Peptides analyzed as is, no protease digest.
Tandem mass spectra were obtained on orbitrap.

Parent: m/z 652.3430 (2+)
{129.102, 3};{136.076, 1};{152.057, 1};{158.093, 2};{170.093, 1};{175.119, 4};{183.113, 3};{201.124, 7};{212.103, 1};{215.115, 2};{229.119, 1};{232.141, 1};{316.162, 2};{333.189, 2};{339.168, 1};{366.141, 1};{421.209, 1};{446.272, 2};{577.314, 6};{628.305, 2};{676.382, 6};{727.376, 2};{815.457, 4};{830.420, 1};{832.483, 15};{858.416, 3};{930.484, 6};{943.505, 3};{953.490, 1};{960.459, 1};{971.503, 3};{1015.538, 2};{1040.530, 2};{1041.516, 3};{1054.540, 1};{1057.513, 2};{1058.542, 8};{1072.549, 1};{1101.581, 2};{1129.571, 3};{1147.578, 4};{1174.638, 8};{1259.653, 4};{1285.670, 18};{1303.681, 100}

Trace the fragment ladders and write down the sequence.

Precursor m/z 652.3430, charge 2+, neutral mass 1302.671 Da.

y series, C-terminal end first, starting from the mass of water plus a proton (19.018):
y1 175.119: +156.101 = R
y2 232.141: +57.022 = G
y3 333.189: +101.048 = T
y4 446.272: +113.083 = L/I
y5 577.314: +131.042 = M
y6 676.382: +99.068 = V
y7 832.483: +156.101 = R
y ion 1174.638: +342.155 = residues left unassigned
From the last y ion to the whole peptide (MH+): 129.04 = E

b-ion ladder, read starting at the N-terminus, from a single proton (1.007):
b2 229.119: +228.112 = a mass that would fit D + L/I, or E + V, or M + P
b ion 628.305: +399.186 = residues left unassigned
b ion 727.376: +99.071 = V
b ion 858.416: +131.040 = M
b ion 971.503: +113.087 = L/I
b ion 1072.549: +101.046 = T
b ion 1129.571: +57.022 = G
Subtracting water and the last b ion from MH+: 156.10 = R

From b 229.119, y 1174.638 and the neutral mass: 99.07 = V
From b 229.119, y 832.483 and the neutral mass: 243.08 = a mass that would fit D + Q, or E + N, or G + W

These steps get as far as EV<243.08>RVMLTGR, leaving the gaps open. Leu and Ile weigh the same, so both are written L.

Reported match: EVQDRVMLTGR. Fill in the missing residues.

The gap of 243.08 is QD, calculated 243.086.
Total: 1302.671 Da calculated, 1302.671 Da from the precursor.

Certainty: 99%
Peak annotations:
mz,ion
1303.681,parent
832.483,y7
1174.638,y10
1058.542,y9-NH3
201.124,a2
930.484,y8-NH3
577.314,y5
676.382,y6
175.119,y1
815.457,y7-NH3
858.416,b7
1129.571,b10
971.503,b8
943.505,a8
158.093,y1-NH3
446.272,y4
333.189,y3
316.162,y3-NH3
215.115,y2-NH3
628.305,b5
1101.581,a10
727.376,b6
953.490,b8-H2O
232.141,y2
1054.540,b9-H2O
1072.549,b9
229.119,b2
339.168,b3-H2O
830.420,a7